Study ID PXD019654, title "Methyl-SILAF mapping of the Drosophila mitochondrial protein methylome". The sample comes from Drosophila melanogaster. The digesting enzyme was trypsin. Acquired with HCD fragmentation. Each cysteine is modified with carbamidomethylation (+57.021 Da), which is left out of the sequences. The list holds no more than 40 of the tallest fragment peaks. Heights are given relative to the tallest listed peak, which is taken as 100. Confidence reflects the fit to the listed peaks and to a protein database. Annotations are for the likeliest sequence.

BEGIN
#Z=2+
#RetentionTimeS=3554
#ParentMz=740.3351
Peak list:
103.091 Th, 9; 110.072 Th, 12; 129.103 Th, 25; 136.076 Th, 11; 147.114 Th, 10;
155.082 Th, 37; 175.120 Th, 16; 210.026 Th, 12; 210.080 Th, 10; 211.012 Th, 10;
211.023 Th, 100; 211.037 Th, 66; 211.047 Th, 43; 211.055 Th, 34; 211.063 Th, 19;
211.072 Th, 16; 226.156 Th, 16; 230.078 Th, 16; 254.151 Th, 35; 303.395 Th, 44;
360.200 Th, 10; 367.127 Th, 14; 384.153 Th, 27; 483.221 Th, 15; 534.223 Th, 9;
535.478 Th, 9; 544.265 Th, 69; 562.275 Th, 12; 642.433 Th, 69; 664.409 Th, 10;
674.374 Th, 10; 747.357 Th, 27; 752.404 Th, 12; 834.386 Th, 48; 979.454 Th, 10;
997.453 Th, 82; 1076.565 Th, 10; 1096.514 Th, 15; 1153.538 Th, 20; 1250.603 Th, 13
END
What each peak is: y1 (175.120); y3 (360.200); y4 (562.275); y6 (747.357); y7 (834.386); y8 (997.453); y9 (1096.514); y10 (1153.538); y11 (1250.603); b2 (230.078); b4 (384.153); b5 (483.221); y4-H2O (544.265); b4-NH3 (367.127); internal PGV (254.151); immonium Y (136.076)
Suggested sequence: DNPGVYSGQW[Oxidation]QGR
Confidence: high, 90%
Mods: oxidation on W10 | Chemical formula: C63H90N20O22 | Precursor error: +1.2 ppm | Share of listed intensity explained: 42% | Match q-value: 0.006 | Protein's organism: Drosophila melanogaster